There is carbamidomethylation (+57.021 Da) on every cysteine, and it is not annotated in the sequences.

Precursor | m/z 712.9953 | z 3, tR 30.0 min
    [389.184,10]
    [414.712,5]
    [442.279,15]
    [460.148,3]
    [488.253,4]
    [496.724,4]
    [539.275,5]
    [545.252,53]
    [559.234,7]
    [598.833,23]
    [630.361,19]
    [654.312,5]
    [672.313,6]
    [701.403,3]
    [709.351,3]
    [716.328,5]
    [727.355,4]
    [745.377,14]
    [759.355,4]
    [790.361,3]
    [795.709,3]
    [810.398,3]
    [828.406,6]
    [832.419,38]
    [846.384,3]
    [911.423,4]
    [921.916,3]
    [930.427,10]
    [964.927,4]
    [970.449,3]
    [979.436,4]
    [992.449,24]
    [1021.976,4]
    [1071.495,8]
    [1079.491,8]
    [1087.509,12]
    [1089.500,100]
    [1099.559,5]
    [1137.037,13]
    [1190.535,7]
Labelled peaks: y10 (1089.500), y10^2+ (545.252), y8 (832.419), y9 (992.449), y6 (630.361), y4 (442.279), y7 (745.377), y10-18 (1071.495), b6 (559.234), y11 (1190.535), b7 (672.313), b7-18 (654.312), y9^2+ (496.724), b8 (759.355), int. PCSD (460.148), b9 (846.384)
Top candidate: SDPSATLSSTTPCSDSTPLGR
Estimated confidence: 99%
Modified residues: only the fixed ones; Chemical formula: C85H141N25O37S; Monoisotopic mass: 2135.9641 Da; Backbone bonds with an ion: 11 of 20; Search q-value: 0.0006

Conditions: Sample species: Arabidopsis thaliana. Conditions of this sample: strain: Col-0; time: 2.5 weeks growth; medium: soil, 16 hour photoperiod. The peptides result from digestion with trypsin. Note that the instrument was Q Exactive.